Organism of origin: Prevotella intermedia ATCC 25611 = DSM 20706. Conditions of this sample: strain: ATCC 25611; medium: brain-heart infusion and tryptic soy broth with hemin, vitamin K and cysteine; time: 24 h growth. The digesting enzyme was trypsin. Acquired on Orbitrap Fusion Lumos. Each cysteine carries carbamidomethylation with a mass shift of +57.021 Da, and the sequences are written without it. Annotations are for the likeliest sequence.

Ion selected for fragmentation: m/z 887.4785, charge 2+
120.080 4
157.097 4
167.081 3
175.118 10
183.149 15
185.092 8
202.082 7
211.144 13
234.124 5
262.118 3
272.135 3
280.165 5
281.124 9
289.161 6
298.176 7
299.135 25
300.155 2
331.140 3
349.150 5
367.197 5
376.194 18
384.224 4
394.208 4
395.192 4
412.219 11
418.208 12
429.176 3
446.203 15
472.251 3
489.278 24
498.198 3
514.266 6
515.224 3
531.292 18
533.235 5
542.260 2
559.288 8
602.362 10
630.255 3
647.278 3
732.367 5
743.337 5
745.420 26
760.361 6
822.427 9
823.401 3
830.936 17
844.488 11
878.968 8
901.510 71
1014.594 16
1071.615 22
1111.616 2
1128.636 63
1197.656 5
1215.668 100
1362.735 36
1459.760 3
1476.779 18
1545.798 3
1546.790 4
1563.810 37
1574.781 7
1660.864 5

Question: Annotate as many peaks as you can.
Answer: 175.118 -> y(1) | 289.161 -> y(2) | 376.194 -> y(3) | 489.278 -> y(4) | 602.362 -> y(5) | 745.420 -> y(6) | 844.488 -> y(7) | 901.510 -> y(8) | 1014.594 -> y(9) | 1071.615 -> y(10) | 1128.636 -> y(11) | 1215.668 -> y(12) | 1362.735 -> y(13) | 1476.779 -> y(14) | 1563.810 -> y(15) | 1660.864 -> y(16) | 830.936 -> y(16)++ | 211.144 -> b(2) | 298.176 -> b(3) | 412.219 -> b(4) | 559.288 -> b(5) | 760.361 -> b(8) | 272.135 -> y(2)-NH3 | 472.251 -> y(4)-NH3 | 1111.616 -> y(11)-NH3 | 1197.656 -> y(12)-H2O | 1459.760 -> y(14)-NH3 | 1545.798 -> y(15)-H2O | 1546.790 -> y(15)-NH3 | 822.427 -> y(16)-NH3++ | 280.165 -> b(3)-H2O | 394.208 -> b(4)-H2O | 395.192 -> b(4)-NH3 | 542.260 -> b(5)-NH3 | 743.337 -> b(8)-NH3 | 183.149 -> a(2) | 384.224 -> a(4) | 531.292 -> a(5) | 732.367 -> a(8) | 878.968 -> precursor-NH3++ | 157.097 -> int GV | 167.081 -> int PS-H2O | 185.092 -> int PS | 202.082 -> int SN | 234.124 -> int NF-CO | 262.118 -> int NF | 281.124 -> int PSN-H2O | 299.135 -> int PSN | 300.155 -> int GVE(+14.02) | 331.140 -> int SNF-H2O | 349.150 -> int SNF | 446.203 -> int PSNF | 533.235 -> int PSNFS | 120.080 -> imm F

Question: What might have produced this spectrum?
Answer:
  LPSNFSGGIGVE(+14.02)ILSNR - 90%

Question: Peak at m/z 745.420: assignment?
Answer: m/z 745.420 corresponds to y(6), i.e. the last 6 residues (EILSNR), charge 1+.

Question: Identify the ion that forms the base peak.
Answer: Ion: y(12). m/z: 1215.668. Corresponds to the last 12 residues (SGGIGVEILSNR), charge 1+.

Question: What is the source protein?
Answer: Efflux transporter outer membrane subunit (D2S45_00540, A0A3R8G7R4), residues 266 to 282; number of other genes with the same peptide: 12.

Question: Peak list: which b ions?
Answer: b2, b3, b4, b5 and b8.